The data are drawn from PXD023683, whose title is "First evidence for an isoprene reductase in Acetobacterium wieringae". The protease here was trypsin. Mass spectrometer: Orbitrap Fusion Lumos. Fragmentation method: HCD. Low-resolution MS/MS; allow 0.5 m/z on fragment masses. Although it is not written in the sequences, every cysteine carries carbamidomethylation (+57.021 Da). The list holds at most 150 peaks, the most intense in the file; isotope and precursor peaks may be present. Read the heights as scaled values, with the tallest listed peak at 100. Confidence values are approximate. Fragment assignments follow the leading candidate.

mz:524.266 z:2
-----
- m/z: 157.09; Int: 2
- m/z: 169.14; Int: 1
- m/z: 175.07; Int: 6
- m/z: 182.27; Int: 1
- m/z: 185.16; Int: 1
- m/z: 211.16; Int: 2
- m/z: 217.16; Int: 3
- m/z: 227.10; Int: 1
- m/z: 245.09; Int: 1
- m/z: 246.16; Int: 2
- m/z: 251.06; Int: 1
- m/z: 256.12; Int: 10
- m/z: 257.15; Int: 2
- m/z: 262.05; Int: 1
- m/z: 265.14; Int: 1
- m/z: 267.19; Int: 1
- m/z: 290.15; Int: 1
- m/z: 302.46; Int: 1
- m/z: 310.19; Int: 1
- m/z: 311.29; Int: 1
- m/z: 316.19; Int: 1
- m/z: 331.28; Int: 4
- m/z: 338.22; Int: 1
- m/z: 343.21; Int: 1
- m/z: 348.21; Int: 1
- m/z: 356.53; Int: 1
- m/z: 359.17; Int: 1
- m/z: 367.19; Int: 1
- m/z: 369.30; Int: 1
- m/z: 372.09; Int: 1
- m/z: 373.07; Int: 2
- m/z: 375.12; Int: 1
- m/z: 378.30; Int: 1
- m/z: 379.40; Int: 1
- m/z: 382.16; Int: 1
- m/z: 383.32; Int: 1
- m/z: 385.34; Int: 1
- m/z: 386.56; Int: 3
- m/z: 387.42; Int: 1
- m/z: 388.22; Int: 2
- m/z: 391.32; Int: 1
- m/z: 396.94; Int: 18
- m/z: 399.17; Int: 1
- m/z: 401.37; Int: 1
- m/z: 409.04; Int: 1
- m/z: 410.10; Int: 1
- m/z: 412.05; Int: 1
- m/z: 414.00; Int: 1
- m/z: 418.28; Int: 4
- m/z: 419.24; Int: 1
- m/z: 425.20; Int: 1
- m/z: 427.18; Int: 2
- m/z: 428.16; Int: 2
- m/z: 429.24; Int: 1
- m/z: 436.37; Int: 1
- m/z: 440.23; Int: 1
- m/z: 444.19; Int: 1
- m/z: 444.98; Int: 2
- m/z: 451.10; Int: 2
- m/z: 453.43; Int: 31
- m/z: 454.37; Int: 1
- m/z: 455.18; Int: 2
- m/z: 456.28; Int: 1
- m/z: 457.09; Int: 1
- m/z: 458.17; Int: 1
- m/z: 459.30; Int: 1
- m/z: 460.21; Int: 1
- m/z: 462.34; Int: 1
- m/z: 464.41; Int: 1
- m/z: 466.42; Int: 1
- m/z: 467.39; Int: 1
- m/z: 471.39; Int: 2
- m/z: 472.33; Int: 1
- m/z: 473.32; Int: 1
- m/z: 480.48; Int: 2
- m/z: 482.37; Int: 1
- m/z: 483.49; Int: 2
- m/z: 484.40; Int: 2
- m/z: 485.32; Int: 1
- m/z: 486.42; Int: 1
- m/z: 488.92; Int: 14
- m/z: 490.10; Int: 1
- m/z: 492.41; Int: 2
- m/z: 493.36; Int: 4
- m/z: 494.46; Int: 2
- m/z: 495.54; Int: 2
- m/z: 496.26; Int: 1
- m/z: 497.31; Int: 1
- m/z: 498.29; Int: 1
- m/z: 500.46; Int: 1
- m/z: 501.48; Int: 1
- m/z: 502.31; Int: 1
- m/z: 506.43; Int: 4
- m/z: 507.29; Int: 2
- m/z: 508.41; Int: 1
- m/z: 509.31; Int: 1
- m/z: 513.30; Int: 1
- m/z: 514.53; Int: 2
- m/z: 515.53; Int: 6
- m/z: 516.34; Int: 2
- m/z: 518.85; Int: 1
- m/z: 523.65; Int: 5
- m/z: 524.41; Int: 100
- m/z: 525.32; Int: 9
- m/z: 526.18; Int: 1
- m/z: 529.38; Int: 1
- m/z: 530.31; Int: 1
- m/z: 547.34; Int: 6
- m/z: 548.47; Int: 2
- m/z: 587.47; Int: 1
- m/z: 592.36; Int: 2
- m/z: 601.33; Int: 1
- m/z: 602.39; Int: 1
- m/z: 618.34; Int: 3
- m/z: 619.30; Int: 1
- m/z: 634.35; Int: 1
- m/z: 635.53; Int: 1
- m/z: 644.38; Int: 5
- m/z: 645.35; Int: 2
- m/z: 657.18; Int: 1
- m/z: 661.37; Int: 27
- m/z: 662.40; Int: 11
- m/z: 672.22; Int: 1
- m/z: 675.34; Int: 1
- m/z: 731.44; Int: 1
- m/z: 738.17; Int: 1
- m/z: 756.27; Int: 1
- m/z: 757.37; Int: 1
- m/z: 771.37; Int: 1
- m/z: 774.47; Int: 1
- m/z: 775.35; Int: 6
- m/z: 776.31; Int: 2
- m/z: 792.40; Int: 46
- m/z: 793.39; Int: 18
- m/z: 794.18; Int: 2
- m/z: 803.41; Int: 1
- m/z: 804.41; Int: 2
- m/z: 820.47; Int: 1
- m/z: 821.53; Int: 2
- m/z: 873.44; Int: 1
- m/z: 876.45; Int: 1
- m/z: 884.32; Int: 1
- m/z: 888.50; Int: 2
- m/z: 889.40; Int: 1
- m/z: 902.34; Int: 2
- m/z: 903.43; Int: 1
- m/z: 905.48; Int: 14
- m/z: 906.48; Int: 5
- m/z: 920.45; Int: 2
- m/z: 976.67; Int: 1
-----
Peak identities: y1 +R = 175.07; y2 +D = 290.15; y3 +K = 418.28; y4 +E = 547.34; y5 +N = 661.37; y6 +M = 792.40; y6 2+ = 396.94; y7 +I = 905.48; y7 2+ = 453.43; y8 2+ +A = 488.92; b3 +AAI = 256.12; b8 = 873.44; y1-H2O = 157.09; y5-NH3 = 644.38; y6-NH3 = 775.35; y7-NH3 = 888.50; prec-H2O 2+ = 515.53; y3 M+1 = 419.24; y4 M+1 = 548.47; y5-NH3 M+1 = 645.35; y5 M+1 = 662.40; y6-NH3 M+1 = 776.31; y6 M+1 = 793.39; y7-NH3 M+1 = 889.40; y7 M+1 = 906.48
Best hit: AAIMNEKDR (99%)
Modified residues: none
Chemical formula: C42H74N14O15S
Share of listed intensity explained: 46%
Bond coverage: 8 of 8
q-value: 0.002
Neutral mass: 1046.517 Da
Residues the ladder does not order: none